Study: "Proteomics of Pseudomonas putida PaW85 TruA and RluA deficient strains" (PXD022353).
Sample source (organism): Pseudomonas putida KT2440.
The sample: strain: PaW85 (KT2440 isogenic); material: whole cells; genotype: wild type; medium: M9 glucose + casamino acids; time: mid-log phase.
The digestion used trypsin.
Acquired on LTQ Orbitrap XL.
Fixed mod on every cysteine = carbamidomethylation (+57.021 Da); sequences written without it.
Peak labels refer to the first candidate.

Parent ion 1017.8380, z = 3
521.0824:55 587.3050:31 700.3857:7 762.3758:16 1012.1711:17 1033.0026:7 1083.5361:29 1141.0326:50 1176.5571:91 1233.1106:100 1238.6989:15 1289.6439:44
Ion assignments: 587.3050 is b5, 700.3857 is b6, 762.3758 is y12²⁺, 1012.1711 is precursor-NH3³⁺, 1033.0026 is y18²⁺, 1083.5361 is y19²⁺, 1141.0326 is y20²⁺, 1176.5571 is y21²⁺, 1233.1106 is y22²⁺, 1289.6439 is y23²⁺
Hits: {"DTEKLLADTANLAGDQADELREQIHER": "highly likely"}
Mods: none; Elemental formula: C126H207N39O49; Calculated mass: 3050.4905 Da; Precursor error: +0.6 ppm; Share of listed intensity explained: 85%; Bond coverage: 7 of 26; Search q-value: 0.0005; Precursor neutral mass: 3050.492 Da; Residues whose order the peaks leave open: D1-K4, A10-D15, Q16-R27